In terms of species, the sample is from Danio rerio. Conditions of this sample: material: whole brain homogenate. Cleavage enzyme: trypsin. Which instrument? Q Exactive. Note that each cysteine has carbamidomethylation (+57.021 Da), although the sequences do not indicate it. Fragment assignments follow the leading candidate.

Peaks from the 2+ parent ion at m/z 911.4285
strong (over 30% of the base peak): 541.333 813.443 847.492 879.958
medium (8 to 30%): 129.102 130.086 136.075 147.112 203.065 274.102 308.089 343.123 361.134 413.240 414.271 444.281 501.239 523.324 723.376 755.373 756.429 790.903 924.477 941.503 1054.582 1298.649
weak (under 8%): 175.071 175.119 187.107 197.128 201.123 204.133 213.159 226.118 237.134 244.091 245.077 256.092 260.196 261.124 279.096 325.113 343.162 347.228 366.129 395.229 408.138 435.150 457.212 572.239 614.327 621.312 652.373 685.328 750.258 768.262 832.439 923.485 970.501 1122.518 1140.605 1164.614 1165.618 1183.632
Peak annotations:
y1 +K 147.112
y2 +L 260.196
y3 +S 347.228
y4 +P 444.281
y5 +P 541.333
y7 +SQ 756.429
y8 +G 813.443
y9 +Q 941.503
y10 +I 1054.582
y11 +E 1183.632
y12 +D 1298.649
b2 +SD 203.065
b3 +A 274.102
b4 +S 361.134
b7 +YDE 768.262
y1-H2O 129.102
y1-NH3 130.086
y5-H2O 523.324
y9-H2O 923.485
y9-NH3 924.477
y11-H2O 1165.618
b3-H2O 256.092
b4-H2O 343.123
b7-H2O 750.258
a2 175.071
int(SL) 201.123
int(QP) 226.118
int(DE) 245.077
int(YD) 279.096
int(SYD) 366.129
int(PPSL) 395.229
int(YDE) 408.138
imm(Y) 136.075
Shortlist:
1. SDASYDEIQGSQPPSLK (99%)
PTMs: none
Precursor mass error: -0.2 ppm
Explained intensity: 57%
Cleavages seen: 14 of 16
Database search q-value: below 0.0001
Protein: Uncharacterized protein isoform X1 (itih3b.2, A0A8M6Z906)
Location: 866-882
Taxon: Danio rerio
Observed mass: 1820.842 Da
Residues whose order the peaks leave open: S1-D2, S11-Q12